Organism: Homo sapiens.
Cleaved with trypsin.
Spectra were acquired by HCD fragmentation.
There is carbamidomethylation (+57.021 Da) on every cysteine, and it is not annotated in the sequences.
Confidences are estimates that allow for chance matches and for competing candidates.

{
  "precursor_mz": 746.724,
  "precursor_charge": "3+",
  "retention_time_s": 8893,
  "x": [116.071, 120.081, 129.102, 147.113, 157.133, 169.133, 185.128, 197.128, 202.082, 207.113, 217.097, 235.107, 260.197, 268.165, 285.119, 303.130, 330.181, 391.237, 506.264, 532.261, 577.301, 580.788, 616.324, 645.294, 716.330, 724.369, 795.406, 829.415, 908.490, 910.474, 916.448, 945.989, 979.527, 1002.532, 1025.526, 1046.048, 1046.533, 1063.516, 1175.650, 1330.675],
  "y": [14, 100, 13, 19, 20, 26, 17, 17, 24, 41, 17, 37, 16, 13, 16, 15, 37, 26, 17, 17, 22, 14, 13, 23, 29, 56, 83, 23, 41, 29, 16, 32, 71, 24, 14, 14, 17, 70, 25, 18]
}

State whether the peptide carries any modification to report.
No, none to report.

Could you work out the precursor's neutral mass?
Evaluating 3 × (m/z − 1.00728) gives 2237.150 Da.

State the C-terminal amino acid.
The residue is lysine (K).

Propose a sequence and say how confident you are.
1. FSLAATRSNDPVAIAFADMLK | 0.99

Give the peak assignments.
{"120.081": "immonium F", "129.102": "y1-H2O", "147.113": "y1", "157.133": "LA-CO internal", "169.133": "PV-CO internal", "185.128": "LA internal", "197.128": "PV internal", "202.082": "SN internal", "207.113": "a2", "217.097": "b2-H2O", "235.107": "b2", "260.197": "y2", "268.165": "PVA internal", "330.181": "b3-H2O", "391.237": "y3", "506.264": "y4", "532.261": "b10 2+", "577.301": "y5", "580.788": "b11 2+", "724.369": "y6", "795.406": "y7", "908.490": "y8", "910.474": "y17 2+", "945.989": "y18 2+", "979.527": "y9", "1002.532": "y19 2+", "1046.048": "y20 2+", "1046.533": "b20 2+", "1063.516": "b10", "1175.650": "y11", "1330.675": "b13"}

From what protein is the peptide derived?
Tropomodulin-2 (TMOD2, Q9NZR1), residues 231 to 251.

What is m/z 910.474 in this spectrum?
Ion y17 2+ is the peak at m/z 910.474: the last 17 residues (ATRSNDPVAIAFADMLK), charge 2+.

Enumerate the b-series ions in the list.
b2, b10, b11, b13 and b20.